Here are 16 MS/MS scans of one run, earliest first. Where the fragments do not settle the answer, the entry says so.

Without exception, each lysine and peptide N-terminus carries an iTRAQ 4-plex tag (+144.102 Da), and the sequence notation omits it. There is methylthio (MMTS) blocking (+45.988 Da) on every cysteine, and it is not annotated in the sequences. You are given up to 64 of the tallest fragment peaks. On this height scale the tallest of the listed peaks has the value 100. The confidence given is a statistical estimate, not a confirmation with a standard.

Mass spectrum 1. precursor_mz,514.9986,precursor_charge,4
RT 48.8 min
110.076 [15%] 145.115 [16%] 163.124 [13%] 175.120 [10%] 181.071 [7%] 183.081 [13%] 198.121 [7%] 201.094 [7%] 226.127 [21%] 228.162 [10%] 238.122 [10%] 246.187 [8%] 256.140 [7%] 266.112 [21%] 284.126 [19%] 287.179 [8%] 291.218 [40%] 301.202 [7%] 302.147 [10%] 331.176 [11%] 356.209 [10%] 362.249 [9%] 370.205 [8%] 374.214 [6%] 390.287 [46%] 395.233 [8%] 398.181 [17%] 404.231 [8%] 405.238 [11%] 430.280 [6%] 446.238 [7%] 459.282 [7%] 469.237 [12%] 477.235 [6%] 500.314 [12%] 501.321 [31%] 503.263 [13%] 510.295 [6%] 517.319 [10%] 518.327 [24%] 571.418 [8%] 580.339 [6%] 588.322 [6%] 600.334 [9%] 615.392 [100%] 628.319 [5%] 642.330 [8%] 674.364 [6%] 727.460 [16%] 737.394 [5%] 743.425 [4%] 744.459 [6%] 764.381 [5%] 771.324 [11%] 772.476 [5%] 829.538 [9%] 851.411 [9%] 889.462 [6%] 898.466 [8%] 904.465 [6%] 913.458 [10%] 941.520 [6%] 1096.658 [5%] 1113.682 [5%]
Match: unassigned

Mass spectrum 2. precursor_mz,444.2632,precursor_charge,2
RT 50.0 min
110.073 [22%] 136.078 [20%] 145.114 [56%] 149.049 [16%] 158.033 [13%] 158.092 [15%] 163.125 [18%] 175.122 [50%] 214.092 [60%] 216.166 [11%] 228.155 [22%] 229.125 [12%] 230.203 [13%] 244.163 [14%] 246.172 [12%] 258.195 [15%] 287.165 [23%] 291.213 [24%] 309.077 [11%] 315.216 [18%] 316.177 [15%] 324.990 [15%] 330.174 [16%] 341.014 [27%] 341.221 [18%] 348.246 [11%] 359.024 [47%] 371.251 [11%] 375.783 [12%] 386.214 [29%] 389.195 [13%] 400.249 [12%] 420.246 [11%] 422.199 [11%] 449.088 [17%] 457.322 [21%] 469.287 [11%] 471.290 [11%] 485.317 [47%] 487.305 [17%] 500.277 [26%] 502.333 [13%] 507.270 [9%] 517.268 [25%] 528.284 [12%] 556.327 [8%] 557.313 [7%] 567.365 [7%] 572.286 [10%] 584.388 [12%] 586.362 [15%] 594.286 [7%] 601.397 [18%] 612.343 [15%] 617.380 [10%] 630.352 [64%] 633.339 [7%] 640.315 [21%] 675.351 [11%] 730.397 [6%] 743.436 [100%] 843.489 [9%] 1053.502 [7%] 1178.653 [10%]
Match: no confident match

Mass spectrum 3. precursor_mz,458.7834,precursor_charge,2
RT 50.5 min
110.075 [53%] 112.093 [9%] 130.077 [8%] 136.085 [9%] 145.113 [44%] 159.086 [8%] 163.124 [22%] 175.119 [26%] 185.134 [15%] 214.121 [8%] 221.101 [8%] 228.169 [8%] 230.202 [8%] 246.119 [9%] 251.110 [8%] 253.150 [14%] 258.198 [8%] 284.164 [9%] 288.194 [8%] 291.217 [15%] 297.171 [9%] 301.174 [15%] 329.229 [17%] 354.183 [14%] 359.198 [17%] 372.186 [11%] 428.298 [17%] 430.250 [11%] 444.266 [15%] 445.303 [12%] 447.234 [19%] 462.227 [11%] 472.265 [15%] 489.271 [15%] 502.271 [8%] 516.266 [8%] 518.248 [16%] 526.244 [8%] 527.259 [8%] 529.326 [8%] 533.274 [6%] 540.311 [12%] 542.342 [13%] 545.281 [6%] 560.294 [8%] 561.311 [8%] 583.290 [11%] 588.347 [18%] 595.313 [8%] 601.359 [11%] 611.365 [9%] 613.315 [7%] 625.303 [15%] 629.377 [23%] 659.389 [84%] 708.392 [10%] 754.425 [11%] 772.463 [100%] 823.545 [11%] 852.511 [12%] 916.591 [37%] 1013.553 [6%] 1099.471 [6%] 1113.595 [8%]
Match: IAVNSIR - 80%
Peak assignments: 175.119 (y1), 230.202 (a1), 258.198 (b1), 329.229 (b2), 372.186 (int. AVNS), 428.298 (b3), 489.271 (y4), 542.342 (b4), 588.347 (y5), 611.365 (b5-H2O), 629.377 (b5), 659.389 (y6)

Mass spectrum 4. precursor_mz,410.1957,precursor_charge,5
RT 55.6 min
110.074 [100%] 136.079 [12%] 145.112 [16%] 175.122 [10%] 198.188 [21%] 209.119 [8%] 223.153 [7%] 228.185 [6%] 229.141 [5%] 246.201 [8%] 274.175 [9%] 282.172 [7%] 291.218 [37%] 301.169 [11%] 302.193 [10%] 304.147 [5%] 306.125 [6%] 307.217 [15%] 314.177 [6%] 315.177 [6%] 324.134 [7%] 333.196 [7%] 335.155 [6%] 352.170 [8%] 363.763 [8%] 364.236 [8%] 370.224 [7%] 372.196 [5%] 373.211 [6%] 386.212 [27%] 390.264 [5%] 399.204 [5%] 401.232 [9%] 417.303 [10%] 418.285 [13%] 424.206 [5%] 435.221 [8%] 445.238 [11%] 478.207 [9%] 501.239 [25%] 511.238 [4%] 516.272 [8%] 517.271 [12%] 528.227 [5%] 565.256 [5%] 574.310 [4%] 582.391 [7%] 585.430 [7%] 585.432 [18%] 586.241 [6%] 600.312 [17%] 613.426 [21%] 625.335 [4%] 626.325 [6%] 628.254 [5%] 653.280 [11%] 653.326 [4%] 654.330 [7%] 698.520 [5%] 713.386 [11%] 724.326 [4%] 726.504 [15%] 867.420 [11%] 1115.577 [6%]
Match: no confident match

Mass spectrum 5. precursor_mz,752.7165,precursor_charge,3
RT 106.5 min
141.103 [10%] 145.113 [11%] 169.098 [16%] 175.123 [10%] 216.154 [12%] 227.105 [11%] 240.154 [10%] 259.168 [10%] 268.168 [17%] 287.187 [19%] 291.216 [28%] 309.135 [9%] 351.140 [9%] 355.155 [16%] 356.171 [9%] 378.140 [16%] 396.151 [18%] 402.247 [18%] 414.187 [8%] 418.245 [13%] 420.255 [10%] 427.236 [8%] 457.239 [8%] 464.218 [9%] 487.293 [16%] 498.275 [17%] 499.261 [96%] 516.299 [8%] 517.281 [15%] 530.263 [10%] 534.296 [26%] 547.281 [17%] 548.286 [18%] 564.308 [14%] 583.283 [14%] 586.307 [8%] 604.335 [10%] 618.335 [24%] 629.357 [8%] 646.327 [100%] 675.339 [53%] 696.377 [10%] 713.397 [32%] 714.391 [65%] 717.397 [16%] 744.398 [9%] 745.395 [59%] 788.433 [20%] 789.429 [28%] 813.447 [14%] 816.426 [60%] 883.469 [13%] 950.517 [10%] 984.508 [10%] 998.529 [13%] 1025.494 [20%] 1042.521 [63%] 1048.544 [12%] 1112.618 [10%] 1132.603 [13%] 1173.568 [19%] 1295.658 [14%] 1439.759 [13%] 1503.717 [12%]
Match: unidentified

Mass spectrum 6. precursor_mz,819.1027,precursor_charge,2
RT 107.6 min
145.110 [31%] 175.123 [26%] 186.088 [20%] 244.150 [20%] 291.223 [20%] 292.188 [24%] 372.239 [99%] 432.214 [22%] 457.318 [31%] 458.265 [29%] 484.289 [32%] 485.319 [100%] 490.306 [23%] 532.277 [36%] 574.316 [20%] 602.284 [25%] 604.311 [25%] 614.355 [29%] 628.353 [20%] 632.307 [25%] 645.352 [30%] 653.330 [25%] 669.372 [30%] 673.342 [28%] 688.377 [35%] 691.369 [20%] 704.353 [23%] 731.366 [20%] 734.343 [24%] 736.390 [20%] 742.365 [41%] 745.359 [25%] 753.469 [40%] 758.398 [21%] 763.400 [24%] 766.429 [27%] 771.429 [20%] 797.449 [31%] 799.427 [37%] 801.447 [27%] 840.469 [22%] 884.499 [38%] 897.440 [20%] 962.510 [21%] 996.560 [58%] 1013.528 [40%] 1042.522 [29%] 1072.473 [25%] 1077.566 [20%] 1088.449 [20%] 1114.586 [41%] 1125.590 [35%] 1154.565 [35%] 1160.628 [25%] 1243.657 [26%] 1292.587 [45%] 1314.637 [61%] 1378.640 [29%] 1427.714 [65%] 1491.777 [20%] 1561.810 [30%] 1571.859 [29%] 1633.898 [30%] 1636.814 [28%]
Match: not identified

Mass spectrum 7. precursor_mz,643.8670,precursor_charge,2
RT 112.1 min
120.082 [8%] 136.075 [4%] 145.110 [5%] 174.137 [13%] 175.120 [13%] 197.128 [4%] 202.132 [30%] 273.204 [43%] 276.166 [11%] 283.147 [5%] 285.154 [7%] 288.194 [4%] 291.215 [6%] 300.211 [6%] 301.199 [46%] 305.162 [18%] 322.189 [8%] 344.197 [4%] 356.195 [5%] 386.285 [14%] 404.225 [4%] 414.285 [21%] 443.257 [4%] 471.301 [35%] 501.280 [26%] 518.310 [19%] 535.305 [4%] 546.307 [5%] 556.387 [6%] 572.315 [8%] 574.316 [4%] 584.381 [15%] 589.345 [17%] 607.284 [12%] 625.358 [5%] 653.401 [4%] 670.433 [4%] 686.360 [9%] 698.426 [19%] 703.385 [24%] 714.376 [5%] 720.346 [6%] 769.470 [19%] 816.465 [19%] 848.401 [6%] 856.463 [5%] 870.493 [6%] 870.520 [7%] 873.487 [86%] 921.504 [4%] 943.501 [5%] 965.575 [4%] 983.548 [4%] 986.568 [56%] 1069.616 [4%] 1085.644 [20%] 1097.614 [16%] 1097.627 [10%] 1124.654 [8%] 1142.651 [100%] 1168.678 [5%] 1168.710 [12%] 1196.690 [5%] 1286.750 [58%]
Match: unassigned

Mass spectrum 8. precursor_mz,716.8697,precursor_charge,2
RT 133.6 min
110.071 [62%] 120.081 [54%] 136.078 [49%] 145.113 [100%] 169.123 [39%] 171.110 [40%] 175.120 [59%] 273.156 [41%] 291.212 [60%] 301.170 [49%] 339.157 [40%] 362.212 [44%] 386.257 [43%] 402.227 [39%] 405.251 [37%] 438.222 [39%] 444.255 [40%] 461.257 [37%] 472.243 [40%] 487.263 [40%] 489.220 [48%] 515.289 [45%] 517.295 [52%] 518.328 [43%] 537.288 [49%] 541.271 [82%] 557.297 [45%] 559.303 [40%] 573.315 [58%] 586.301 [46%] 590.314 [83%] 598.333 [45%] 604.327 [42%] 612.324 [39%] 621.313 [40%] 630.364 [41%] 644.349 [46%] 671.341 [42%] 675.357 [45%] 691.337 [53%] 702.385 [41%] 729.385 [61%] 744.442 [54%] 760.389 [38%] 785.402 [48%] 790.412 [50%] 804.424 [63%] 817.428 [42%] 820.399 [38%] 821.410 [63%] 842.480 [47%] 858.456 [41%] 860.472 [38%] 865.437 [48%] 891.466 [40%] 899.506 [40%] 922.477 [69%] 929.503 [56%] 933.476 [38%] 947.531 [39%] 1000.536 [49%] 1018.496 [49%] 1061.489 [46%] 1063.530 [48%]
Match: no confident match

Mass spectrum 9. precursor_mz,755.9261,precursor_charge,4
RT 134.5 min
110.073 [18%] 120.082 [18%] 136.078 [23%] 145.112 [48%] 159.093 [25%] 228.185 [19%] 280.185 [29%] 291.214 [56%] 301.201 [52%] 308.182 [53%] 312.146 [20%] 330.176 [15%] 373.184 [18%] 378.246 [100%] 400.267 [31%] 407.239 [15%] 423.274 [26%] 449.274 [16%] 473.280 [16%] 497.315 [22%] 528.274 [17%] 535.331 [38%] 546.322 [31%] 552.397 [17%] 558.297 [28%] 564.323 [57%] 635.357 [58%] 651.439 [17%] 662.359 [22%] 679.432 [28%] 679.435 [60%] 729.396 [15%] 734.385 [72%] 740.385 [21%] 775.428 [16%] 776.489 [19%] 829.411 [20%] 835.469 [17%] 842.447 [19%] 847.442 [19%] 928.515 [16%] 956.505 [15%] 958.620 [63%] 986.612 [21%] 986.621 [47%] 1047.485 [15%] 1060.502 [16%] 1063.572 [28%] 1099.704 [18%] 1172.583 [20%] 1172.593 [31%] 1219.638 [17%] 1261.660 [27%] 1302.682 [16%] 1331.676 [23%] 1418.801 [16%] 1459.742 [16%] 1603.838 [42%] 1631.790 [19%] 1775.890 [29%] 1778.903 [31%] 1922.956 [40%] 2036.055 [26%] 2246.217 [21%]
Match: unidentified

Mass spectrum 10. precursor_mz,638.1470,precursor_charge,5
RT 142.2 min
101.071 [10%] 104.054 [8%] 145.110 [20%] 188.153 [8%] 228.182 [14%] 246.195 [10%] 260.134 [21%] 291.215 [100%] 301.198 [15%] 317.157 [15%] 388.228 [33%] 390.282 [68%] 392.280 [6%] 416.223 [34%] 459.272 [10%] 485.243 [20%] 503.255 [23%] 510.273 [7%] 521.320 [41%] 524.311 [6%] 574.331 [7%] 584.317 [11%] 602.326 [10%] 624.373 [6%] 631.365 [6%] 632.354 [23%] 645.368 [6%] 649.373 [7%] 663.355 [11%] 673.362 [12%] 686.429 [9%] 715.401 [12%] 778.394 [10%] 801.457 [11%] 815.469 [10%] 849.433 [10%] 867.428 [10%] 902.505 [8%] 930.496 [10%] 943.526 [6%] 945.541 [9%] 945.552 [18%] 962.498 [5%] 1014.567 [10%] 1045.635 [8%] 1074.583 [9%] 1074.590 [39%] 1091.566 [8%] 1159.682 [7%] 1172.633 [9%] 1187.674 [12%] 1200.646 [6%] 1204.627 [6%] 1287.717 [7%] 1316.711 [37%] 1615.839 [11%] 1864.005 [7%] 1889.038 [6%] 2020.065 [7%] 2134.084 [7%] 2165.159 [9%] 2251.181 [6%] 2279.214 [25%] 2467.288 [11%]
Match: DGVSVAKEIELADKFENMGAQMVK isolated at M+1 - 90%
Elemental formula: C128[13C]12H233N33[15N]4O42S2
Peak assignments: 101.071 (immonium Q), 104.054 (immonium M), 145.110 (cleaved tag), 260.134 (b1), 291.215 (y1), 317.157 (b2), 388.228 (a3), 390.282 (y2), 416.223 (b3), 485.243 (b4-H2O), 503.255 (b4), 521.320 (y3), 574.331 (a5), 584.317 (b5-H2O), 602.326 (b5), 631.365 (y4-H2O), 632.354 (y4-NH3), 645.368 (a6), 649.373 (y4), 663.355 (int. KFEN), 673.362 (b6), 715.401 (b11++), 945.552 (b7), 1074.590 (b8), 1159.682 (a9), 1187.674 (b9), 1316.711 (b10), 1615.839 (b13)

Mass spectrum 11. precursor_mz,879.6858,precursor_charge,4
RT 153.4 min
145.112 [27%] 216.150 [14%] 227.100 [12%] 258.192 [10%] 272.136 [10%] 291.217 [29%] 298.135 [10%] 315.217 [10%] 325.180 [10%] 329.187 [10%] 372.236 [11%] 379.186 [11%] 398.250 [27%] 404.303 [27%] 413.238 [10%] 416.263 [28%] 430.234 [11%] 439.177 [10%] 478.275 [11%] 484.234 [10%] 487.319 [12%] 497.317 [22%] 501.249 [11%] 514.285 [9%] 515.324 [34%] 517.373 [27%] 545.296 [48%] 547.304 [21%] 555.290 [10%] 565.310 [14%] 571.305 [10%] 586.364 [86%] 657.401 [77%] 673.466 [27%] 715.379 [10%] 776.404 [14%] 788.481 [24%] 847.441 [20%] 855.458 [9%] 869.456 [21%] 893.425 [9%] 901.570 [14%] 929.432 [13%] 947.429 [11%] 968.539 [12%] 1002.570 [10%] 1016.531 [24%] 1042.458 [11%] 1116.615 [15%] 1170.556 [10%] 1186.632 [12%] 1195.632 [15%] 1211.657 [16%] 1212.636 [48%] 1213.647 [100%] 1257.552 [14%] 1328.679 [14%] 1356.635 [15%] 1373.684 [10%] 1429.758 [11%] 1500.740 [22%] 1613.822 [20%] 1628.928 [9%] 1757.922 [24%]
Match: YVASPNALPEVPVYESDALVSQYAEFHYGR - 90%
Elemental formula: C159[13C]3H235N38[15N]O49
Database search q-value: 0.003
Peak assignments: 478.275 (b3), 547.304 (b4-H2O), 565.310 (b4), 776.404 (b6), 847.441 (b7), 1042.458 (y8), 1186.632 (b10), 1257.552 (y10), 1356.635 (y11)

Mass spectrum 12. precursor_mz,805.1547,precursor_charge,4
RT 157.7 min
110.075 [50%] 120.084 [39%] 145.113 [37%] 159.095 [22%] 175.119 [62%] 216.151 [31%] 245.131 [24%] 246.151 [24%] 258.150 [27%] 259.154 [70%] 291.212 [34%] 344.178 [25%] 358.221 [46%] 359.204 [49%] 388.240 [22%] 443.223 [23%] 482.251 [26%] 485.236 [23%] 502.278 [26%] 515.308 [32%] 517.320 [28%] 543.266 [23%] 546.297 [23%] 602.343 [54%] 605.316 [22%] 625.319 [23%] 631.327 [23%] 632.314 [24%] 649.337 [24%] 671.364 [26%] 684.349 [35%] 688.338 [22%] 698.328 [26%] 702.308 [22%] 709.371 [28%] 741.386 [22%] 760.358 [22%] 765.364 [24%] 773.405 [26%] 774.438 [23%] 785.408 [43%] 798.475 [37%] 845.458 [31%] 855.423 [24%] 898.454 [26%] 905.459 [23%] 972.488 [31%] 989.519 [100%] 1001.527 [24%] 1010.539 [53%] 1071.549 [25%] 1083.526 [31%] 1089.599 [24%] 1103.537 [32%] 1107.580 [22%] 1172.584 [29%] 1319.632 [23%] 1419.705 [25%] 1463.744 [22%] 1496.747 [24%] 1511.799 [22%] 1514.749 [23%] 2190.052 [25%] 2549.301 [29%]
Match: unassigned

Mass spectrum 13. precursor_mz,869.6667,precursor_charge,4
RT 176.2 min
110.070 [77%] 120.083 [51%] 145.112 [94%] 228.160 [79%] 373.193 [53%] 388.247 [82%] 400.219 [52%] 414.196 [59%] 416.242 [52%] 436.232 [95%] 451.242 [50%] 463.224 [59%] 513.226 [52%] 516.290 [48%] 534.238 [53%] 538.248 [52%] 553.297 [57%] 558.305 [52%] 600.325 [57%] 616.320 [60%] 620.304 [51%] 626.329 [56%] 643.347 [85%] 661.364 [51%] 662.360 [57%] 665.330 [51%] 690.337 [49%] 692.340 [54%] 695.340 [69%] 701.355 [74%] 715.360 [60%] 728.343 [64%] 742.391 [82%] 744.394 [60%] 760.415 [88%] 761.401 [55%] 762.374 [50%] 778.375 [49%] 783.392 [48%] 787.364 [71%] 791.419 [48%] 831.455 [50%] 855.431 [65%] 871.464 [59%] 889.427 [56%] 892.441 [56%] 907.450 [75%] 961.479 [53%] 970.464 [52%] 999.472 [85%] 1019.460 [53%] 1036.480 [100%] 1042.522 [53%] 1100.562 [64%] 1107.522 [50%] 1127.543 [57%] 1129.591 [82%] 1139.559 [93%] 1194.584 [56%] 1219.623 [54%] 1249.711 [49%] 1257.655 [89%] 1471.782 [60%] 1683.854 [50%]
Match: unidentified

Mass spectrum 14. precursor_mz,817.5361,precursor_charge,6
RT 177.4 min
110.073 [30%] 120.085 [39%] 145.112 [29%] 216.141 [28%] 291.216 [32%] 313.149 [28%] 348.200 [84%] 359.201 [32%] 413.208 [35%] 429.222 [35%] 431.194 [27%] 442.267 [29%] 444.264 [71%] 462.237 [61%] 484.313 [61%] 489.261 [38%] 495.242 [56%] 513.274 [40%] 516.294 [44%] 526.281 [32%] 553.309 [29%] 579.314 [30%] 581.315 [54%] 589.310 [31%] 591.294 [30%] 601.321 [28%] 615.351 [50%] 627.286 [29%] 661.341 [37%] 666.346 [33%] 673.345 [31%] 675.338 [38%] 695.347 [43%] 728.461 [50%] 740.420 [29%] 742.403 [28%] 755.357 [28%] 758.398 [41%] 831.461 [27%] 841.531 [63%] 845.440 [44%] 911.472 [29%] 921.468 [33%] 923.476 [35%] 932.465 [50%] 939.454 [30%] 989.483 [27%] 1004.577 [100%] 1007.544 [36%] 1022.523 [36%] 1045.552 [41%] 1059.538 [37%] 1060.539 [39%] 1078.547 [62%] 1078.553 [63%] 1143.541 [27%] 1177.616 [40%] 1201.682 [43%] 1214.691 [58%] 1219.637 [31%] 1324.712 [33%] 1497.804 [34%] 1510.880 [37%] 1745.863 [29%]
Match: no reliable match

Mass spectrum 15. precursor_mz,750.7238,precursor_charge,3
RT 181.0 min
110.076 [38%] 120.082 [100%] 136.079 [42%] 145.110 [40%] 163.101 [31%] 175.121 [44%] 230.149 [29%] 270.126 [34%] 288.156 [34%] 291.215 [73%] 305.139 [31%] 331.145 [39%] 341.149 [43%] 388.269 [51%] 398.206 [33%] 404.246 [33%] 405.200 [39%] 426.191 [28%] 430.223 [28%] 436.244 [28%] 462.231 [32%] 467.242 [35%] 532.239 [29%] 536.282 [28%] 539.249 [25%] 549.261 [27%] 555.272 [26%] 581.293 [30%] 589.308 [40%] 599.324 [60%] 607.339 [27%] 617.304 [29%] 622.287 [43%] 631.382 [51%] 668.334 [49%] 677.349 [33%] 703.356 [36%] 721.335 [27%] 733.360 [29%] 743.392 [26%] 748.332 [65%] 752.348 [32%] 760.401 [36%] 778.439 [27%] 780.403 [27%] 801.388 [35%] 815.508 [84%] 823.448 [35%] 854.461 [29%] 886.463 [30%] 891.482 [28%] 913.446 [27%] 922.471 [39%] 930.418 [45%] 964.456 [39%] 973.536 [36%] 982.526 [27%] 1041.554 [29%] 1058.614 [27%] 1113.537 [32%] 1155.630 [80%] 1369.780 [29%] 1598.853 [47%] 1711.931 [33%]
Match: AAPTNCLSFPQDALPVLFR - 80%
Peak assignments: 120.082 (immonium F), 145.110 (cleaved tag), 175.121 (y1), 599.324 (b5), 631.382 (y5), 743.392 (y13-NH3++), 748.332 (b6), 815.508 (y7), 930.418 (b8-H2O), 1041.554 (y9-NH3), 1058.614 (y9), 1155.630 (y10)

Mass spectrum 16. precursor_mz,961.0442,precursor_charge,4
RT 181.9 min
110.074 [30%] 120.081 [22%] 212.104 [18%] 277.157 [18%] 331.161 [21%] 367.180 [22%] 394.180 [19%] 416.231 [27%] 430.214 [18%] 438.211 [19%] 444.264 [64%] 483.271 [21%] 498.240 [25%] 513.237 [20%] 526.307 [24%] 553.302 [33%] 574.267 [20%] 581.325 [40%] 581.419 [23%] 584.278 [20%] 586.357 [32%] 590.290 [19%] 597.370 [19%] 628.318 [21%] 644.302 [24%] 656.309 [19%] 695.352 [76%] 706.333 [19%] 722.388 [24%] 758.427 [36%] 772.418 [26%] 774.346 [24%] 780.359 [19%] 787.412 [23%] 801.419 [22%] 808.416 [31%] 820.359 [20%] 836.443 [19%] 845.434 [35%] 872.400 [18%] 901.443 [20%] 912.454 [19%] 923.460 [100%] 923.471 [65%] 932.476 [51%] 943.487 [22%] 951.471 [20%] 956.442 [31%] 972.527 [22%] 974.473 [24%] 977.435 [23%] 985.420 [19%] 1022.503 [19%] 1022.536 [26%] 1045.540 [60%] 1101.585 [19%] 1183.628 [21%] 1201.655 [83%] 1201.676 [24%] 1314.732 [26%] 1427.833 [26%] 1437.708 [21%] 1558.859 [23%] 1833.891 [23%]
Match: no reliable match

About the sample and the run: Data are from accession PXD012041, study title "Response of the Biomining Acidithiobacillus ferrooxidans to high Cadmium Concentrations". Sample source (organism): Acidithiobacillus ferrooxidans ATCC 53993. The study asks how the biomining acidophile Acidithiobacillus ferrooxidans ATCC 53993 copes with high cadmium concentrations. Cells grown without cadmium, cells adapted to 100 mM CdSO4 and cells given a 60 min shock in 75 mM CdSO4 were compared by iTRAQ 4-plex quantitative proteomics. The three labelled samples were pooled into one mix, which was injected three times as technical replicates. Cells washed, sonicated; proteins precipitated, reduced (TCEP), alkylated (MMTS), trypsin-digested, iTRAQ 4-plex labelled (114 control, 115 adapted 100 mM CdSO4, 116 75 mM CdSO4 shock), pooled; nanoLC C18 250 min gradient, TripleTOF 5600 IDA. Experimental condition: strain: ATCC 53993; material: cells; itraq mix: control (114), adapted to 100 mM CdSO4 (115), 60 min shock in 75 mM CdSO4 (116). The proteins were cleaved with trypsin. The instrument in this experiment was TripleTOF 5600.